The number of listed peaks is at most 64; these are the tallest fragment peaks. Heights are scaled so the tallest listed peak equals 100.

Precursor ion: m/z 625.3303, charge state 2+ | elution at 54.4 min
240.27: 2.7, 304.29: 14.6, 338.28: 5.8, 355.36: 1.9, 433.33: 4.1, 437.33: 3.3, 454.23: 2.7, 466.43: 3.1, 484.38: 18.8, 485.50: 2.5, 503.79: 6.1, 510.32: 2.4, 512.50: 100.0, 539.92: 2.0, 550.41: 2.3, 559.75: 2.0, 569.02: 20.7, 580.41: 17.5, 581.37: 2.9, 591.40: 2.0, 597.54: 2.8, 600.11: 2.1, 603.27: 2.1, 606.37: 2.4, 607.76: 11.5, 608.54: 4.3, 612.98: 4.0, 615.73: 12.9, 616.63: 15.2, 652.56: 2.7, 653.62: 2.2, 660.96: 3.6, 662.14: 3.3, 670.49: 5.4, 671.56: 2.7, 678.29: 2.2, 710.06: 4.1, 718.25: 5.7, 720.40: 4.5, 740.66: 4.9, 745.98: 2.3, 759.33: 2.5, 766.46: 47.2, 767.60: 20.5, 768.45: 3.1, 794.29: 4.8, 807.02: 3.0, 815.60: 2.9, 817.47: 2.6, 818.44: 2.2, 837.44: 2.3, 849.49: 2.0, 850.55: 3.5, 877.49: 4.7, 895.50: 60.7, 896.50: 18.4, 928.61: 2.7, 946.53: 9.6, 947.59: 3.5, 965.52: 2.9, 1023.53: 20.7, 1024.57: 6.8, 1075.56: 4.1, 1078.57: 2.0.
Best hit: LLKEWFEER
Confidence: 99%
Competing matches: none close
Share of listed intensity explained: 76%
Bonds covered: 8 of 8
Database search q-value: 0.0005
Peak assignments: y2 (304.29), y3 (433.33), y4 (580.41), y5 (766.46), y6 (895.50), y7 (1023.53), y7(2+) (512.50), y8(2+) (569.02), b3 (355.36), b4 (484.38), b5 (670.49), b6 (817.47), b7 (946.53), b8 (1075.56), y6-18 (877.49), b3-17 (338.28), b4-18 (466.43), b5-18 (652.56), b7-18 (928.61), p-18(2+) (616.63), b4 M+1 (485.50), y4 M+1 (581.37), b5 M+1 (671.56), y5 M+1 (767.60), y6 M+1 (896.50), b7 M+1 (947.59), y7 M+1 (1024.57)

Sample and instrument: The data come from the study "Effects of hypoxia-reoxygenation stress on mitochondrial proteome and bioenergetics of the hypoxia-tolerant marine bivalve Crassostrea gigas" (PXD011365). In terms of species, the sample is from Magallana gigas. Sample conditions: material: gill mitochondria. enzyme=trypsin. Which fragmentation method? CID. Fragment masses are of low resolution, good to about 0.5 m/z.